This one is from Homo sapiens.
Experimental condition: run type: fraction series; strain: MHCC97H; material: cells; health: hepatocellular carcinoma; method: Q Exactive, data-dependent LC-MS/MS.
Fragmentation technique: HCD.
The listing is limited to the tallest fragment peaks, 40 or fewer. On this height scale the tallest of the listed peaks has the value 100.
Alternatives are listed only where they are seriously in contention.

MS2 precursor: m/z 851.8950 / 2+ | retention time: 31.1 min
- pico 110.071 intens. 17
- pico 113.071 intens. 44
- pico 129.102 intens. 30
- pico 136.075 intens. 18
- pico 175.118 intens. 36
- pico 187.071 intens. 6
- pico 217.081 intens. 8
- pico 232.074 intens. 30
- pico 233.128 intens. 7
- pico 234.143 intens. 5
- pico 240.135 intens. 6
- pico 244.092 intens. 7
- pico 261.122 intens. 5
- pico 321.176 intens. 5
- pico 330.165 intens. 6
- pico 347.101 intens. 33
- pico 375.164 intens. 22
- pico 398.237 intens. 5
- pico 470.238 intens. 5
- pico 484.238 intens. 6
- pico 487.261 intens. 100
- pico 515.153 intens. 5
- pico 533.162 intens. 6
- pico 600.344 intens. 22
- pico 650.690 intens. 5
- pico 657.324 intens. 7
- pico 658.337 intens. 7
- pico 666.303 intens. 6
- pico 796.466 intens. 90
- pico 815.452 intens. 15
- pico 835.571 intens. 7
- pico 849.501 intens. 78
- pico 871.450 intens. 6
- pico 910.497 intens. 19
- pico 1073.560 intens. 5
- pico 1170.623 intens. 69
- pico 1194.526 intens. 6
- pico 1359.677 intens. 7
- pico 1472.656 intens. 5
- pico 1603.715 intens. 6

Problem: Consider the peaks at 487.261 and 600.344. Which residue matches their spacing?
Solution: Taking the difference yields 113.083, in agreement with leucine or isoleucine (L/I), residue mass 113.084.

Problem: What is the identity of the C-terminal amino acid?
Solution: It is arginine (R).

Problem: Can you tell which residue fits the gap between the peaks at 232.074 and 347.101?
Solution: They sit 115.027 apart, and that matches aspartate (D) (residue mass 115.027).

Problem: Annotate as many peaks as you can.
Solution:
y1 +R: 175.118
y4 +PTN: 487.261
y5 +L: 600.344
y7 +PV: 796.466
y10 +PYN: 1170.623
b2 +(carb)-GM: 232.074
b3 +D: 347.101
b5 +AD: 533.162
y4-17: 470.238
b5-18: 515.153
internal-DA: 187.071
internal-PY-28: 233.128
internal-PY: 261.122
internal-PYN: 375.164
imm. Y: 136.075

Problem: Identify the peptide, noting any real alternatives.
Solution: {"(carb)-GMDADPYNPVLPTNR": "secure, 99%"}

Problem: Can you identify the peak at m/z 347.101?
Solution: The m/z 347.101 peak is b3, meaning the first 3 residues (GMD), charge 1+.

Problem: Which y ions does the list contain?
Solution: y1, y4, y5, y7 and y10.